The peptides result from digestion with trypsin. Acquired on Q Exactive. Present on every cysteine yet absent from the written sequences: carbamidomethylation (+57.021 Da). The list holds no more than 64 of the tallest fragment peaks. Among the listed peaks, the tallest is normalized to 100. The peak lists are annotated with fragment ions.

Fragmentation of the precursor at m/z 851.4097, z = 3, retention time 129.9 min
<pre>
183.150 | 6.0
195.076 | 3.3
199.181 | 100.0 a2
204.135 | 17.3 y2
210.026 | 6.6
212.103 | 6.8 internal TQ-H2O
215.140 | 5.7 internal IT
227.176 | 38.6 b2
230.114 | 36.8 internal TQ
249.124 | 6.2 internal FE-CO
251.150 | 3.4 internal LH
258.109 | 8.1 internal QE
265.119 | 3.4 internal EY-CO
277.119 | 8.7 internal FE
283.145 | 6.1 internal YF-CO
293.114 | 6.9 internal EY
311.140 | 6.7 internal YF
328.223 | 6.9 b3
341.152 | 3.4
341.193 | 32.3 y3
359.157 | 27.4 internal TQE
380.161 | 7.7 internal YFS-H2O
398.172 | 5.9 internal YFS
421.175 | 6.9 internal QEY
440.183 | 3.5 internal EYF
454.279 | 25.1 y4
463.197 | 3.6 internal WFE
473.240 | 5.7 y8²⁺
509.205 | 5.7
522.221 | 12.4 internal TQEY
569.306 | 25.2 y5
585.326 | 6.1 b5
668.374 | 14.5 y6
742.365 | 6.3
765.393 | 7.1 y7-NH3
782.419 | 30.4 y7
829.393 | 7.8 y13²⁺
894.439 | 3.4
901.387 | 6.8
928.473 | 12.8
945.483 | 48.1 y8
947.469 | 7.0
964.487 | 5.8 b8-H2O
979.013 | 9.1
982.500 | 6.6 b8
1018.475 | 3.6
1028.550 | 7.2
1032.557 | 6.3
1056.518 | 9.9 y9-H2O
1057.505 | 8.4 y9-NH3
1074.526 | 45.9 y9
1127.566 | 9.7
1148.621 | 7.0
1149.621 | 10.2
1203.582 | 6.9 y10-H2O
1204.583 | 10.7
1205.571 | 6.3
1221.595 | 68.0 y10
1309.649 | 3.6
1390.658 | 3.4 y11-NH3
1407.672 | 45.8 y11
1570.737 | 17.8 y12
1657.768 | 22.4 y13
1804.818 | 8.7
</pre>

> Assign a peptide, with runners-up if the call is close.
LITQEYFSYWFEYNVDLHGK
How sure: 99%

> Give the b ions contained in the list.
b2, b3, b5 and b8.

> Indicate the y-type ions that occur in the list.
y2, y3, y4, y5, y6, y7, y8, y9, y10, y11, y12 and y13.

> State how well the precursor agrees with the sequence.
The computed m/z is 851.4093; the error is therefore +0.5 ppm.